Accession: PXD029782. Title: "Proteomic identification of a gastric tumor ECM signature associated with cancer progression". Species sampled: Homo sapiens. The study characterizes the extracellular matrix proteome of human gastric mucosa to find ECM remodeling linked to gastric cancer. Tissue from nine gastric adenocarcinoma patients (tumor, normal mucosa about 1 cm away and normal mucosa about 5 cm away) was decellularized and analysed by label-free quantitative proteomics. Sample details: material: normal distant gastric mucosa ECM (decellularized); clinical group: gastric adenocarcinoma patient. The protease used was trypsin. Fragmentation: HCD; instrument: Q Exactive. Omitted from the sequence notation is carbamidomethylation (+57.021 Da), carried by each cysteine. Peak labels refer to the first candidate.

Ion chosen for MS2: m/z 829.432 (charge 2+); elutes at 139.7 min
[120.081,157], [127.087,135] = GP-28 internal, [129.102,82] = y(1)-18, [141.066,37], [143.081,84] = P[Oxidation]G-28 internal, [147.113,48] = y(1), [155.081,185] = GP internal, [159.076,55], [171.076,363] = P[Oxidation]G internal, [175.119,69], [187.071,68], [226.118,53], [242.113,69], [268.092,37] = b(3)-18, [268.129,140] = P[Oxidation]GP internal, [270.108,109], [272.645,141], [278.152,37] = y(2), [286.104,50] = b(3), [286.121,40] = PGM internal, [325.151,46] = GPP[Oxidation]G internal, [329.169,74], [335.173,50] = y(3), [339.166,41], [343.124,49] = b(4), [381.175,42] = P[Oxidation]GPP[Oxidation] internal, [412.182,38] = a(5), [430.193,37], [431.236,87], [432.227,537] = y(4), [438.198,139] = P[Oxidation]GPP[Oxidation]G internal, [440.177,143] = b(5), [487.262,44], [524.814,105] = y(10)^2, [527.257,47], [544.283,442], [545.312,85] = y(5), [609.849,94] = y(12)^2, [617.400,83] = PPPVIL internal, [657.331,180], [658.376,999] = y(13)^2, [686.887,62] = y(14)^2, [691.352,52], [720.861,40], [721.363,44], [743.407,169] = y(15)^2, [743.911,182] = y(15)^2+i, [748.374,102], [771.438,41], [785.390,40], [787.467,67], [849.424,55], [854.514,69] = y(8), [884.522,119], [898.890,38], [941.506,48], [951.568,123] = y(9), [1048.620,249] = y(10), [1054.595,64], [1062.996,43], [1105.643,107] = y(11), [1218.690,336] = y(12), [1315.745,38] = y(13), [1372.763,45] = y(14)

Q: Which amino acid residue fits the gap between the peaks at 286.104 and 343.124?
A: That is a gap of 57.020, so it matches glycine (G) (residue mass 57.021).

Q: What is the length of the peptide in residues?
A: 17 residues in total.

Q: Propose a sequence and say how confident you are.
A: GDP[Oxidation]GPP[Oxidation]GPPPVILPGMK, fairly confident

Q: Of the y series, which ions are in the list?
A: y1, y2, y3, y4, y5, y8, y9, y10, y11, y12, y13, y14 and y15.

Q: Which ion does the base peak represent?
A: The peak at m/z 658.376 is assigned to y(13)^2, which represents the last 13 residues (PPGPPPVILPGMK), charge 2+.